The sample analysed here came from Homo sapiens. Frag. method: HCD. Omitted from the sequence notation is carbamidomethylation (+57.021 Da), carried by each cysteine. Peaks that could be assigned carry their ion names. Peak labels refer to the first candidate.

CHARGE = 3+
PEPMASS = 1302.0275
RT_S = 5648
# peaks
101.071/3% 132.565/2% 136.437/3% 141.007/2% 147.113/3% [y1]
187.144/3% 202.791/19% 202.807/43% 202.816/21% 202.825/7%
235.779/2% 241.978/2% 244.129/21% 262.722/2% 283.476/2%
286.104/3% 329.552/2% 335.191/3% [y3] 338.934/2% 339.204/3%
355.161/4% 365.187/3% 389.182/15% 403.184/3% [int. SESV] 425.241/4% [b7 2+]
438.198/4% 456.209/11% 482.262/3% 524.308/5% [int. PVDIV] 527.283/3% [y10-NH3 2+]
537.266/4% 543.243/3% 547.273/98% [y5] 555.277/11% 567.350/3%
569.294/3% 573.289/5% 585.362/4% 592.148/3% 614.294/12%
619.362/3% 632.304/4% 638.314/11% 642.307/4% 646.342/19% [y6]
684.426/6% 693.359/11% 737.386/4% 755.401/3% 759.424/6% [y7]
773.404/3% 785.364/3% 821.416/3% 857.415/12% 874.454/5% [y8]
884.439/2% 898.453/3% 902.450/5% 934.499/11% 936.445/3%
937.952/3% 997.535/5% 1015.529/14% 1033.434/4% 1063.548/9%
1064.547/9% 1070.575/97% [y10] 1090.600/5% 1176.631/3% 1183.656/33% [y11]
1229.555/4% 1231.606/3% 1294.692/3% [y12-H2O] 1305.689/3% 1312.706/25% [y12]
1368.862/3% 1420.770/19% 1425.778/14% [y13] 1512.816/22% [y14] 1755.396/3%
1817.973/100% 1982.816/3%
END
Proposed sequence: [Acetyl]-VLVEKTHSSLLCPKGKVASESVSLELPVDIVPDSTK
How sure: fairly high, 90%
PTMs: acetylation on the N-terminus; Elemental formula: C172H291N43O57S; Calculated mass: 3903.0915 Da; Precursor error: -7.9 ppm; Matched intensity: 40%; Source protein: Alpha-2-macroglobulin-like protein 1 (A2ML1, A8K2U0); Protein positions: 908-943; Organism: Homo sapiens; Precursor neutral mass: 3903.061 Da; Order not fixed by the main ion series: V1-H7, S8-V22, P27-V28, P32-D33, S34-T35